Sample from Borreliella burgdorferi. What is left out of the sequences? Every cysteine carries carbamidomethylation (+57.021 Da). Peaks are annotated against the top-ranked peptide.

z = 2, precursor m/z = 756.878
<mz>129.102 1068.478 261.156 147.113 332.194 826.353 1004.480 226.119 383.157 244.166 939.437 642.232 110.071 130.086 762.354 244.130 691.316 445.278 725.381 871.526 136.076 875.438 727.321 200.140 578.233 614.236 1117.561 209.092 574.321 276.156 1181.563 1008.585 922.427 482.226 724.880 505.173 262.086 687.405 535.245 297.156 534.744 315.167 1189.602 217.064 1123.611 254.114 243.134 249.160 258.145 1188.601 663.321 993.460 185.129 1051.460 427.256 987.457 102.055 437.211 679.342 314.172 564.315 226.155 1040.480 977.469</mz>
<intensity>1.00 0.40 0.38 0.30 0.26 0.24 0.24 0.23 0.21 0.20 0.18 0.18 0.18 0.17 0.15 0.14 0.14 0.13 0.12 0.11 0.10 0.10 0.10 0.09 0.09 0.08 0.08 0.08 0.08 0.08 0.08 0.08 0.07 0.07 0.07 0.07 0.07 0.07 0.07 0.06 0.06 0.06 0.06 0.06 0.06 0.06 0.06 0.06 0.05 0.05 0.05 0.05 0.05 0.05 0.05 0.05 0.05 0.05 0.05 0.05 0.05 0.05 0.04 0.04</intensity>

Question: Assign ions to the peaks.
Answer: 147.113 [y1], 261.156 [y2], 332.194 [y3], 445.278 [y4], 574.321 [y5], 687.405 [y6], 871.526 [y8], 1008.585 [y9], 1123.611 [y10], 262.086 [b2], 505.173 [b4], 642.232 [b5], 826.353 [b7], 939.437 [b8], 1068.478 [b9], 534.744 [b9^2], 1181.563 [b10], 129.102 [y1-H2O], 130.086 [y1-NH3], 244.130 [y2-NH3], 315.167 [y3-NH3], 578.233 [b5-CH4SO], 691.316 [b6-CH4SO], 762.354 [b7-CH4SO], 875.438 [b8-CH4SO], 1004.480 [b9-CH4SO], 1051.460 [b9-NH3], 1117.561 [b10-CH4SO], 1188.601 [b11-CH4SO], 614.236 [a5], 1040.480 [a9], 724.880 [precursor-CH4SO^2], 185.129 [int(LA)], 243.134 [int(LE)], 314.172 [int(ALE)], 427.256 [int(LALE)], 437.211 [int(DHLA)], 102.055 [immonium E], 110.071 [immonium H], 535.245 [b9^2 M+1], 725.381 [precursor-CH4SO^2 M+1], 1189.602 [b11-CH4SO M+1]

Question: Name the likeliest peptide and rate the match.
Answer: M(+15.99)NQDHLALEIANK
Confidence: secure, 99%
Close rivals: n/a

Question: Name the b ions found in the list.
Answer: b2, b4, b5, b7, b8, b9 and b10.